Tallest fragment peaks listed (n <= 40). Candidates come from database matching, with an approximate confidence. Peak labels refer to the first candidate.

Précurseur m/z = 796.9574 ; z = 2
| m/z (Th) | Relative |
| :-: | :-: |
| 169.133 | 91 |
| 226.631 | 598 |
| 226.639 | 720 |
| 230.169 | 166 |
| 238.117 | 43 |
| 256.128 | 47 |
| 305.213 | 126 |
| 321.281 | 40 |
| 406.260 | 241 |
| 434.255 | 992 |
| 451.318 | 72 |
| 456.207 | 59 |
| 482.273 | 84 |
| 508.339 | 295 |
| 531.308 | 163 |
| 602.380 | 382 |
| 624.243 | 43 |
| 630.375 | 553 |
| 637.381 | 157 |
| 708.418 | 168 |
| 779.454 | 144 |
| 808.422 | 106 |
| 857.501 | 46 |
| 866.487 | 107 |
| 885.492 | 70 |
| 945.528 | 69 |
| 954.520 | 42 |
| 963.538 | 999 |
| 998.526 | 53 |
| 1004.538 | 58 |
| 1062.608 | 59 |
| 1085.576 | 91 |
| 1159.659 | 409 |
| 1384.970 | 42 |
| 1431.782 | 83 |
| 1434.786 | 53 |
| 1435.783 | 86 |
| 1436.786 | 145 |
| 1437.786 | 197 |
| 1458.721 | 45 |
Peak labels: y(1)+ +K[+304.2071] (451.318); y(2)+ +G (508.339); y(3)+ +E (637.381); y(4)+ +A (708.418); y(5)+ +A (779.454); y(6)+ +S (866.487); y(7)+ +P (963.538); y(7)++ (482.273); y(8)+ +V (1062.608); y(9)+ +P (1159.659); b(1)+ +[+304.2071]-E (434.255); b(2)+ +P (531.308); b(3)+ +V (630.375); b(6)+ +PSA (885.492); b(8)+ +AE (1085.576); y(7)-H2O+ (945.528); a(1)+ (406.260); a(3)+ (602.380); a(6)+ (857.501); internal-PSA-H2O (238.117); internal-PSA (256.128); internal-PSAAE (456.207); intact tag (305.213)
Top candidate: [+304.2071]-EPVPSAAEGK[+304.2071] (prob. 0.99)
Molecular formula: C58[13C]14H119N13[15N]4O22 | Intensity explained: 68% | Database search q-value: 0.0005 | Organism: Mus musculus

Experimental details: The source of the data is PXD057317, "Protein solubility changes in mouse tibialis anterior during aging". organism=Mus musculus. The study examines age-related changes in protein solubility (the insoluble proteome) in mouse tibialis anterior muscle. Soluble and insoluble tissue fractions from mice of different ages were labelled with 18-plex TMT, pooled, and fractionated before LC-MS/MS. Tissue fractions run on short SDS gels, in-gel trypsin digestion, 18-plex TMT labelling, pooled, basic pH reverse-phase HPLC fractionation, nano C18 LC-MS/MS (90 min) on Orbitrap Exploris 480, data-dependent HCD. The sample: material: tibialis anterior muscle; fraction: 54. Digestion was done with trypsin. Mass spectrometer: Orbitrap Exploris 480. Fragmentation method: HCD.